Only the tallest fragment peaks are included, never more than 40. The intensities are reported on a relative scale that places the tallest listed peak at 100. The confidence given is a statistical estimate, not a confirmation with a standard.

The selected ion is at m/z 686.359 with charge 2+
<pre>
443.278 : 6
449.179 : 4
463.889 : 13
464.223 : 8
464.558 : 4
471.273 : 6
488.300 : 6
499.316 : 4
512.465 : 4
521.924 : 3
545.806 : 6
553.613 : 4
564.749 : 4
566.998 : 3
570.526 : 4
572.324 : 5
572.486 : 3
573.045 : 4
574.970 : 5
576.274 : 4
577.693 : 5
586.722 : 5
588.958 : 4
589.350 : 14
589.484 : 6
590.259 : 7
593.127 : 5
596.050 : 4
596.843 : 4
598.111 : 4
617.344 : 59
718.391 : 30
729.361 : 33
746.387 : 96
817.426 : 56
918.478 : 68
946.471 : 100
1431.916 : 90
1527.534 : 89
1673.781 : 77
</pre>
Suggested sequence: RIAFEEAEHAAK
Estimated probability: 0.90
Formula: C60H94N18O19 | Explained intensity: 55% | Bonds covered: 5 of 11 | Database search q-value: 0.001 | Protein match: Rubrerythrin (CD630_15240, Q18C45) | Residues: 96-107 | Measured neutral mass: 1370.703 Da
Annotated peaks:
471.273  b4-NH3
488.300  b4
589.350  a5
617.344  b5
718.391  a6
729.361  b6-NH3
746.387  b6
817.426  b7
918.478  a8
946.471  b8

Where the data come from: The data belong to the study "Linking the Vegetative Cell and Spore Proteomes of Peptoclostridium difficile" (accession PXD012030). Organism of origin: Clostridioides difficile 630. The sample: strain: 630; method: 15N metabolic labelling; ZIC-HILIC fractionation; nanoLC FT-ICR MS/MS. Proteins were digested with trypsin.